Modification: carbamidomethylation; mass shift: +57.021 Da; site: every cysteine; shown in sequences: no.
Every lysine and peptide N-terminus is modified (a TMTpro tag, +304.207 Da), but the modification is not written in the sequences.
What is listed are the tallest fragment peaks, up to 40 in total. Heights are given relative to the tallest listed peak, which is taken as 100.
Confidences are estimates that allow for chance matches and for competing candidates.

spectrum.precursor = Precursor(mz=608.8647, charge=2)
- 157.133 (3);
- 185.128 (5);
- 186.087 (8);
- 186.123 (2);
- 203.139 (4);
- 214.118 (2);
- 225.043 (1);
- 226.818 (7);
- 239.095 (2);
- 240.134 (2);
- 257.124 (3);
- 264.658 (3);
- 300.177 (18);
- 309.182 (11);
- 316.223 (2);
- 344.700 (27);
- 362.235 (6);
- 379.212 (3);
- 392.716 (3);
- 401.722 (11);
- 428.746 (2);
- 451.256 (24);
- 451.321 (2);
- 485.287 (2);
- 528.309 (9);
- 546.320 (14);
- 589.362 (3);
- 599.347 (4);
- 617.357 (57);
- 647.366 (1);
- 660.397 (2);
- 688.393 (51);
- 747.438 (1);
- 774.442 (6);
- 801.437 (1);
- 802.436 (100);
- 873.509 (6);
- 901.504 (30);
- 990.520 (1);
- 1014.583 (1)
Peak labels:
mz,ion
203.139,y_2+
316.223,y_3+
362.235,b_1+
546.320,b_3+
617.357,b_4+
688.393,b_5+
802.436,b_6+
901.504,b_7+
1014.583,b_8+
185.128,y_2-H2O+
528.309,b_3-H2O+
599.347,b_4-H2O+
589.362,a_4+
660.397,a_5+
774.442,a_6+
873.509,a_7+
186.087,int(AN)
186.123,int(NV-CO)
214.118,int(NV)
257.124,int(AAN)
Interpretation: GPSAANVIAL, probability 0.99
Mods: only the fixed ones
Molecular formula: C48[13C]7H94N12[15N]2O16
Explained intensity: 71%
Cleavages seen: 7 of 9
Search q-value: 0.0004
Order taken from the database: P2-S3, A9-L10

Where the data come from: The enzyme used for digestion was trypsin. Measured on Orbitrap Fusion Lumos.